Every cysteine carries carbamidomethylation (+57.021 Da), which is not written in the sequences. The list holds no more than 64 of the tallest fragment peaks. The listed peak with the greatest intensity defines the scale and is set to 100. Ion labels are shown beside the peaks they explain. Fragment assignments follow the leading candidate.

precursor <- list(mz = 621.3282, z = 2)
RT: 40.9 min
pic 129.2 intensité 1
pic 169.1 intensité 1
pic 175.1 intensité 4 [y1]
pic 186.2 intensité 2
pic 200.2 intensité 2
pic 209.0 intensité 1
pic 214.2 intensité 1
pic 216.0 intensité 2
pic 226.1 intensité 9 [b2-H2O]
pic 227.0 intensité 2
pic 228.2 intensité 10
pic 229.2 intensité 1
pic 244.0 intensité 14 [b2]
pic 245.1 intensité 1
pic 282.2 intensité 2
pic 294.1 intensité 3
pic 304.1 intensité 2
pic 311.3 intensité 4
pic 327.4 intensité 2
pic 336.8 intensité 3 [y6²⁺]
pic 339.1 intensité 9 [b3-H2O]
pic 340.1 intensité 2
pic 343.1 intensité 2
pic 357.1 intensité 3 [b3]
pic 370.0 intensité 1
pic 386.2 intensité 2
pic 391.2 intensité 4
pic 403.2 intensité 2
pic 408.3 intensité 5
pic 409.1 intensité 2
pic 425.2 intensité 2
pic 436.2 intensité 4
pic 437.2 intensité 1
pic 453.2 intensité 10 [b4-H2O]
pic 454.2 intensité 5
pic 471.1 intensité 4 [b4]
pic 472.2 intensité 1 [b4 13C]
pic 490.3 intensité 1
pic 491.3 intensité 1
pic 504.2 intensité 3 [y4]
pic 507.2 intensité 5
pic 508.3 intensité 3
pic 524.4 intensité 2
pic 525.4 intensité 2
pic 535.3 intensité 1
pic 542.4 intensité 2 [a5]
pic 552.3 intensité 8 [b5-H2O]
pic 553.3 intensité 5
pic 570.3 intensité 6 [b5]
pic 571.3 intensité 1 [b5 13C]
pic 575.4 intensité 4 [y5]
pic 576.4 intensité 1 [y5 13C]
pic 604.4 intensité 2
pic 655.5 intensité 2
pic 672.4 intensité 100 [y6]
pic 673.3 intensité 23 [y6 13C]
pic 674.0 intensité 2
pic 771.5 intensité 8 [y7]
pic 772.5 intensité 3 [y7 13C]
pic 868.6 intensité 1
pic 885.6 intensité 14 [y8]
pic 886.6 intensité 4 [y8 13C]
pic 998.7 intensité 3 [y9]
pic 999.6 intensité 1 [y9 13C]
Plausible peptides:
1) ENLNVPATVER (secure)
Chemical formula: C52H88N16O19; Precursor error: +0.5 ppm; Share of listed intensity explained: 72%; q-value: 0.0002; Protein match: Large ribosomal subunit protein uL2 (rplB, A9W4Q4); Precursor neutral mass: 1240.642 Da; Stretches of unproven order: E1-N2, T8-E10

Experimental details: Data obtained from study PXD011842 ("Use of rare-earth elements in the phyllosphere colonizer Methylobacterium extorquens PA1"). The sample is from Methylorubrum extorquens PA1. Conditions of this sample: strain: PA1; material: bacterial cells. The protein sample was treated with trypsin for digestion. The mass spectrometer used was Orbitrap Fusion, with HCD as the fragmentation method. Low-resolution MS/MS; allow 0.5 m/z on fragment masses.